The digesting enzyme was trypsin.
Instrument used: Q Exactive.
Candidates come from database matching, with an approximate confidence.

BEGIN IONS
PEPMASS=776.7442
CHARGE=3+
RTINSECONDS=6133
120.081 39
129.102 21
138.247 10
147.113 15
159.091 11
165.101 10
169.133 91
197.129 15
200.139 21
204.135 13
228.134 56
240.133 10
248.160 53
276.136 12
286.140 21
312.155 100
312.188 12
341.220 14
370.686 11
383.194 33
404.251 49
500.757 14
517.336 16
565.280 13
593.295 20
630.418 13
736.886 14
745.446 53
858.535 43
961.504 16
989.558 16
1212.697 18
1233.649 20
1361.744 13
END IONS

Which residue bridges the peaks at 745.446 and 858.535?
Peak-to-peak difference 113.089; matches leucine or isoleucine (L/I), residue mass 113.084.

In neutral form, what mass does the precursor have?
2327.211 Da, obtained as 3 × (m/z − 1.00728).

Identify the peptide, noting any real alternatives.
1. (-17.03)-QVPVDAVFQKDEMIDIIGVTK 0.99

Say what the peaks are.
immonium F 120.081
y1-H2O+ 129.102
y1+ 147.113
int(VP-CO) 169.133
int(VP) 197.129
y2+ 248.160
int(FQ) 276.136
int(VDA) 286.140
int(PVD) 312.155
int(PVDA) 383.194
y4+ 404.251
y5+ 517.336
b6+ 593.295
y6+ 630.418
y13-NH3++ 736.886
y7+ 745.446
y8+ 858.535
y17++ 961.504
y9+ 989.558
y11+ 1233.649
y12+ 1361.744

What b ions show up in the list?
b6.